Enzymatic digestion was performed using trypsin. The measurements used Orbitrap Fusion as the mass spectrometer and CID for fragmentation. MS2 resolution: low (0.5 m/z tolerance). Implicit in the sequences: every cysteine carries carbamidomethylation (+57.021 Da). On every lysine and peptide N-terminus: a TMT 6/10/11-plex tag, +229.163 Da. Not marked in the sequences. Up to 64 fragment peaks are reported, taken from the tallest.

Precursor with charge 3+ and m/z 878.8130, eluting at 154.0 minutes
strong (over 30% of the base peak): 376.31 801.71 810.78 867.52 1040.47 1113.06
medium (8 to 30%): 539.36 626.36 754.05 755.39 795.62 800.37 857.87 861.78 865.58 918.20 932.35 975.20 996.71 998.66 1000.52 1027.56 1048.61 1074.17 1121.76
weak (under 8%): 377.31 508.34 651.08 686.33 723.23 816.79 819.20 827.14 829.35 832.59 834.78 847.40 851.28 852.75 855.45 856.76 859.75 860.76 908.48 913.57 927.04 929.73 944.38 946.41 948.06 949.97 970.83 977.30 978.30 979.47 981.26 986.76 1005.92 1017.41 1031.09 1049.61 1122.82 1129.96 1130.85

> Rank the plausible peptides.
FFHLIQLGDGSYNLNFYK [confident, 99%]

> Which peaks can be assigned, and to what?
y1 at 376.31 | y2 at 539.36 | b9 2+ at 651.08 | y3 at 686.33 | y11 2+ at 754.05 | b12-H2O 2+ at 795.62 | y4 at 800.37 | y12 2+ at 810.78 | b13 2+ at 861.78 | y13-H2O 2+ at 865.58 | y5 at 913.57 | b14 2+ at 918.20 | b15 2+ at 975.20 | b6-NH3 at 998.66 | y6 at 1027.56 | b16 2+ at 1048.61